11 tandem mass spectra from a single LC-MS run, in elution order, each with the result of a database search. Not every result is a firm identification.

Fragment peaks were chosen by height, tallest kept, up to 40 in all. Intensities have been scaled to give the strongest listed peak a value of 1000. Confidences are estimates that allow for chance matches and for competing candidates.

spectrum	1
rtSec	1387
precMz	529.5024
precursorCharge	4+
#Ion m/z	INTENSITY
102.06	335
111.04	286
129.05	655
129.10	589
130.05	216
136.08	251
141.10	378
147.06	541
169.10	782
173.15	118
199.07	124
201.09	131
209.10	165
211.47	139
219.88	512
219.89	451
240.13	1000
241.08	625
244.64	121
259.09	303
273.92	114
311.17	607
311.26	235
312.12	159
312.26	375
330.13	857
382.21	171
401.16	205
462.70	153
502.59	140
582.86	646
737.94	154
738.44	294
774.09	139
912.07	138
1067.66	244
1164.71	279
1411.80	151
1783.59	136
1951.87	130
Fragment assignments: no assignments
Proposed peptides: no reliable match

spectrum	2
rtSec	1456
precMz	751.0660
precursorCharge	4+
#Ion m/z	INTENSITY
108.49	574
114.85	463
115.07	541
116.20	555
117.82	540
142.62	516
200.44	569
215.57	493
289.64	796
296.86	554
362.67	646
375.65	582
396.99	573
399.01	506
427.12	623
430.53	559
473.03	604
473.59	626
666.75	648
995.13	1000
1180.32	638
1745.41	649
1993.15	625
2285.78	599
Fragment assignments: no assignments
Proposed peptides: no confident match

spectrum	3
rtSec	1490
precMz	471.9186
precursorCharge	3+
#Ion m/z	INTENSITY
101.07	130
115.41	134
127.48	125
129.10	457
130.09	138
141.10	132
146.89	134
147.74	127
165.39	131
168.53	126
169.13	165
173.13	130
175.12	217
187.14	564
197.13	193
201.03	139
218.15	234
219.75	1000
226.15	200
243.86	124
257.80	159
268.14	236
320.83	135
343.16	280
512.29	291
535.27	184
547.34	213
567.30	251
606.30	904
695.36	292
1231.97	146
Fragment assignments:
y1 175.12
y4 535.27
y4^2 268.14
y5 606.30
b5 567.30
b6 695.36
a1 101.07
Proposed peptides:
- QRPGQQIATC[Carbamidomethyl]VR (high, 85%)
Molecular formula: C57H100N22O18S; Intensity explained: 29%

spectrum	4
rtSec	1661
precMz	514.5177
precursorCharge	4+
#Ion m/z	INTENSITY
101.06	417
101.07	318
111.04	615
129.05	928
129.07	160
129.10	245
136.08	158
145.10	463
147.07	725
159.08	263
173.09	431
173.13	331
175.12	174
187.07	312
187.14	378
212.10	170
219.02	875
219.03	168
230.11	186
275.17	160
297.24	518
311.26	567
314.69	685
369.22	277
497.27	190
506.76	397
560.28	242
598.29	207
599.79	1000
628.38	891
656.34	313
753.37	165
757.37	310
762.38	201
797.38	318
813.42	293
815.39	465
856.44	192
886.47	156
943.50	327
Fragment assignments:
y2 275.17
y5 598.29
y7 813.42
y9^2 506.76
y11^2 599.79
y12^2 656.34
b2 173.09
y1-H2O 129.10
y14-NH3^2 762.38
b5-H2O 497.27
a2 145.10
Q immonium 101.07
Proposed peptides:
- ATQTLQTLGEAQSKGEHQK (high, 90%)
Molecular formula: C85H143N27O32; Intensity explained: 28%

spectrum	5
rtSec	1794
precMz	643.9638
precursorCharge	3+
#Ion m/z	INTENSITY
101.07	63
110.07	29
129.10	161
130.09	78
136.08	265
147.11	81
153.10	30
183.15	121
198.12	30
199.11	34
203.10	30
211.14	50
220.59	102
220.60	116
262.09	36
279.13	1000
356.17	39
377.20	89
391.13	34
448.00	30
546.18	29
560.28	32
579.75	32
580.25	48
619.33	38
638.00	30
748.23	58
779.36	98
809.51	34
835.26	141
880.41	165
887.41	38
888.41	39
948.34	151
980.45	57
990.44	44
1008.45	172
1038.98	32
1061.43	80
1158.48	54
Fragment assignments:
y1 147.11
y3 377.20
y5 619.33
y6 779.36
y7 880.41
b2 203.10
b9 887.41
y1-H2O 129.10
y1-NH3 130.09
internal TC[Carbamidomethyl]E 391.13
Y immonium 136.08
b9 isotope 888.41
Proposed peptides:
- TTKTPEDGGYTC[Carbamidomethyl]EITEK (high, 90%)
Molecular formula: C80H128N20O33S; Intensity explained: 29%

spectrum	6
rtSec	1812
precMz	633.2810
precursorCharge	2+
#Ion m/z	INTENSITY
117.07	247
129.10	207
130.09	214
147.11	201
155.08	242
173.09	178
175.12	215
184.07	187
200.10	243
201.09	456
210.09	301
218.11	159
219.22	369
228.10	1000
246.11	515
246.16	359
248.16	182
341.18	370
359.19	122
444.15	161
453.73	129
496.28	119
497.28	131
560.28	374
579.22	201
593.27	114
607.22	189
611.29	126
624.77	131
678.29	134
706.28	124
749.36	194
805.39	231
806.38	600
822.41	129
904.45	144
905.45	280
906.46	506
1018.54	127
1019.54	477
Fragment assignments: no assignments
Proposed peptides: unassigned

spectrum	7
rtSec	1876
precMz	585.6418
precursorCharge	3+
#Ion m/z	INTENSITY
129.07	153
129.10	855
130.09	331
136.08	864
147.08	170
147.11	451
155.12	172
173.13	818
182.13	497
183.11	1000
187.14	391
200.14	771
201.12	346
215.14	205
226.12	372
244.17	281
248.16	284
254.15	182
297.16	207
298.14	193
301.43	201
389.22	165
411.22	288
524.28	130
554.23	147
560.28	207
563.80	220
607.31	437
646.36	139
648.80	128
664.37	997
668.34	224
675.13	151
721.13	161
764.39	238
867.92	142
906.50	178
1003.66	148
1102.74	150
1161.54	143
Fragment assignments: no assignments
Proposed peptides: none found

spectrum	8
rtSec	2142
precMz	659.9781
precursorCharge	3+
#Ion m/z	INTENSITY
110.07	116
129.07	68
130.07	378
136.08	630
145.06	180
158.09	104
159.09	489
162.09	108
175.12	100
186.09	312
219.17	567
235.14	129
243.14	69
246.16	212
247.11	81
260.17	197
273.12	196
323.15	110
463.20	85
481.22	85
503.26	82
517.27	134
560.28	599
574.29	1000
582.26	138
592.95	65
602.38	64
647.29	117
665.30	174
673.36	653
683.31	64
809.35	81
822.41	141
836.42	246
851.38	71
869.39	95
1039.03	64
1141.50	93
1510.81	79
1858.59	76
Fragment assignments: no assignments
Proposed peptides: no confident match

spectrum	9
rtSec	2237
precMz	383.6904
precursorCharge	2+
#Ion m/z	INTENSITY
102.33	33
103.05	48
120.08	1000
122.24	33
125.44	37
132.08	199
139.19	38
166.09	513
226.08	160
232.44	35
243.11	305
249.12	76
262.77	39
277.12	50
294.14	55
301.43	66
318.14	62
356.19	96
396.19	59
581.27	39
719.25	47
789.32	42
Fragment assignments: no assignments
Proposed peptides: unidentified

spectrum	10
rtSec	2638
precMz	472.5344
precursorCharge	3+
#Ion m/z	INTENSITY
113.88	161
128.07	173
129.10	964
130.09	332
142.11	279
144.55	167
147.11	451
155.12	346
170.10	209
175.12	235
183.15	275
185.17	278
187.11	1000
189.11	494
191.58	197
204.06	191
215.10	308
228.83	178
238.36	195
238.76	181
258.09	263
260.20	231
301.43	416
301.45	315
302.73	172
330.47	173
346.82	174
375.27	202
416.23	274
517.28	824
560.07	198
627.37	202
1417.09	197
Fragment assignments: no assignments
Proposed peptides: no reliable match

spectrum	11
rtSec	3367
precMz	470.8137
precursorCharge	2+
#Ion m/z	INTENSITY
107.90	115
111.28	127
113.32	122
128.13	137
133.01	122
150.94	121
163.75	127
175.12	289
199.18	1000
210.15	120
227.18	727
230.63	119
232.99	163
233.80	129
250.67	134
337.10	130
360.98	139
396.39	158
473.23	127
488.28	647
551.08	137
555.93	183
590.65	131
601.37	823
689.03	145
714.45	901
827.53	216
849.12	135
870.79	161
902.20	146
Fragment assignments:
y1 175.12
y4 488.28
y5 601.37
y6 714.45
y7 827.53
b2 227.18
a2 199.18
Proposed peptides:
- LLILALER (high, 90%)
Molecular formula: C44H81N11O11; Intensity explained: 60%

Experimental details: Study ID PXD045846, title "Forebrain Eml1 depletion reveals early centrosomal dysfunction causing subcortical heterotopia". Organism: Mus musculus. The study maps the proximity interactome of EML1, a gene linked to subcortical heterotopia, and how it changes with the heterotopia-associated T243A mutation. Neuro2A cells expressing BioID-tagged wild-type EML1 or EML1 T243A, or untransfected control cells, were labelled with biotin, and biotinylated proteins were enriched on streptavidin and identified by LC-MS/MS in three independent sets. The protease used was trypsin. Fragmentation was carried out by HCD, with Q Exactive as the instrument.